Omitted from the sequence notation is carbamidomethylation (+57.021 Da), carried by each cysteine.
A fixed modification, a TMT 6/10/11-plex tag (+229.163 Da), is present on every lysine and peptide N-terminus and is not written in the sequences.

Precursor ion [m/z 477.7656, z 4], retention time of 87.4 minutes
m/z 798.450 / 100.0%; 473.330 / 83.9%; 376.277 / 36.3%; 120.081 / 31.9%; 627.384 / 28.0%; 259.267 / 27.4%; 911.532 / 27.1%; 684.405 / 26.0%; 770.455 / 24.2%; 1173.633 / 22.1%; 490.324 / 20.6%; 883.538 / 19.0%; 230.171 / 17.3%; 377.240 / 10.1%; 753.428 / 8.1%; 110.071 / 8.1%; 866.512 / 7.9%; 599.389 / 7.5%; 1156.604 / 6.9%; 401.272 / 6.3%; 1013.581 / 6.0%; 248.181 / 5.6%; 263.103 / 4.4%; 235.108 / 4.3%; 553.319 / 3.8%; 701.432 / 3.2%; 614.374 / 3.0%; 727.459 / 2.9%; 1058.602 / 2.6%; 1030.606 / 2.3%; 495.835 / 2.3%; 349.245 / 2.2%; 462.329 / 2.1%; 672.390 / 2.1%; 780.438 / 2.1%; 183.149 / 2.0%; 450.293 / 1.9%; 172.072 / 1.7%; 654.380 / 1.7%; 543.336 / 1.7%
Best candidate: FLHGNLFDFDPK, probability 0.99
Error: -0.7 ppm | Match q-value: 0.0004 | From protein: Isoleucine--tRNA ligase (ileS, Q45477) | Residues: 653-664 | Measured neutral mass: 1907.033 Da
Labelled peaks: 376.277 y1, 473.330 y2, 377.240 b1, 490.324 b2, 627.384 b3, 684.405 b4, 798.450 b5, 911.532 b6, 1058.602 b7, 1173.633 b8, 780.438 b5-H2O, 1156.604 b8-NH3, 349.245 a1, 462.329 a2, 599.389 a3, 770.455 a5, 883.538 a6, 1030.606 a7, 172.072 int. GN, 235.108 int. FD-CO, 263.103 int. FD, 110.071 imm. H, 120.081 imm. F, 230.171 tag ion

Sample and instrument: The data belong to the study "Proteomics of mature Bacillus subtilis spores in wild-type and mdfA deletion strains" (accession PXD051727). The sample was obtained from Bacillus subtilis PY79. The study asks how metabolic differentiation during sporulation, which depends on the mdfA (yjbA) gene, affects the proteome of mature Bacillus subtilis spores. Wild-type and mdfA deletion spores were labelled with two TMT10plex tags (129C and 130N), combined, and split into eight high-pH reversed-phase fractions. Experimental condition: strain: PY79; material: mature spores; extract: high pH reversed-phase peptide fraction; fraction: 7. The enzyme used for digestion was trypsin. The data come from Orbitrap Fusion.